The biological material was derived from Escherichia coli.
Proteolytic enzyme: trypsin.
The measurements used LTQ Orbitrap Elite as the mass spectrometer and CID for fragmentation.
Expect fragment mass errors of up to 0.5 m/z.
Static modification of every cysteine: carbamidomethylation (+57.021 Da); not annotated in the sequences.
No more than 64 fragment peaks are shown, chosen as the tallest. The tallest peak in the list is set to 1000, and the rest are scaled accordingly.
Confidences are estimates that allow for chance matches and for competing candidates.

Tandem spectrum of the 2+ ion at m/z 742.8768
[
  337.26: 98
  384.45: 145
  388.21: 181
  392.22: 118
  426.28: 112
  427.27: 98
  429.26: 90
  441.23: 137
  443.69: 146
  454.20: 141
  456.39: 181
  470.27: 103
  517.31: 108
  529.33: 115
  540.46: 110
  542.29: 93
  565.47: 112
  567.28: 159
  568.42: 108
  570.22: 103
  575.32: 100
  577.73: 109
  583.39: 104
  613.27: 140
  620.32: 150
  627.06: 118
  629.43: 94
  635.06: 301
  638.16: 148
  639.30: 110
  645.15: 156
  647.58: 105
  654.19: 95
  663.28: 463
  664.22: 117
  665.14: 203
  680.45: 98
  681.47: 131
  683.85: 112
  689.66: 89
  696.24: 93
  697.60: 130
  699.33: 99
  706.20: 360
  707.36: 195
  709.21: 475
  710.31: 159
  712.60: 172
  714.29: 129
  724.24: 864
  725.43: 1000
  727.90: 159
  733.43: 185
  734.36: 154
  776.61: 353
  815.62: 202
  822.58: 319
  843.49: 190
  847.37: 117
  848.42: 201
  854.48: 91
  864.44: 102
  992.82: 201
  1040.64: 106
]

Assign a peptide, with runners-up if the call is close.
1. [Gln->pyro-Glu]-QDNLLAAIWQDSK (confidence 99%)

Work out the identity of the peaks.
426.28,a4
454.20,b4
567.28,b5
620.32,b6-18
638.16,b6
663.28,y5
664.22,y5 13C
709.21,b7
710.31,b7 13C
776.61,y6
822.58,b8
847.37,y7

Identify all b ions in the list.
b4, b5, b6, b7 and b8.

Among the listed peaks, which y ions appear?
y5, y6 and y7.

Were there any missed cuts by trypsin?
Missed sites: 0.